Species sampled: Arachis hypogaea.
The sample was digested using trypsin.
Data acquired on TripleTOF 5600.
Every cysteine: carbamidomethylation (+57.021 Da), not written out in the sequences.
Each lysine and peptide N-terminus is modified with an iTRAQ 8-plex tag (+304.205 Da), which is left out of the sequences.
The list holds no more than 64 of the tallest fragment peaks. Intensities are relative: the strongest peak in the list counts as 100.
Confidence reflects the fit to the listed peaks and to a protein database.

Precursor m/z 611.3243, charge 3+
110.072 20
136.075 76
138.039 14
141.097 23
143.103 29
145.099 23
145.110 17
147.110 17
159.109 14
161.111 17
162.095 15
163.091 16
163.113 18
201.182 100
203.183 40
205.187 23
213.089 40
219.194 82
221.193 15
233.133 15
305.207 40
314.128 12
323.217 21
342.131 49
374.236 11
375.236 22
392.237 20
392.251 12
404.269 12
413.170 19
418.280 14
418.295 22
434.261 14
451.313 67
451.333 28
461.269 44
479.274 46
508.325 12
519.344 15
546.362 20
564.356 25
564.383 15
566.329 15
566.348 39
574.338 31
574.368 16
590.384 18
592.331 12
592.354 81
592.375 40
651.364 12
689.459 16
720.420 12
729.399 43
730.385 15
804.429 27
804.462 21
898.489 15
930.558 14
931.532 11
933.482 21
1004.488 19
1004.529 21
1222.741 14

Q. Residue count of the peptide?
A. Residue count: 11.

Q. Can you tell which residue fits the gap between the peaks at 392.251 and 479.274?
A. The residue mass of serine (S) is 87.032, which matches the gap of 87.023.

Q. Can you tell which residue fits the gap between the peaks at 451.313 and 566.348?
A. The two peaks differ by 115.035; this matches aspartate (D), residue mass 115.027.

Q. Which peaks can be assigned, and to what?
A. 451.313 is y1 +K; 566.348 is y2 +D; 729.399 is y3 +Y; 392.251 is b1 +S; 479.274 is b2 +S; 592.354 is b3 +L; 804.429 is b5 +PD; 933.482 is b6 +E; 1004.529 is b7 +A; 461.269 is b2-H2O; 574.338 is b3-H2O; 564.356 is a3; 136.075 is Imm-Y

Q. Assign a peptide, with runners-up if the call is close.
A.
* SSLPDEAVYDK, probability 99%

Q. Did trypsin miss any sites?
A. None present.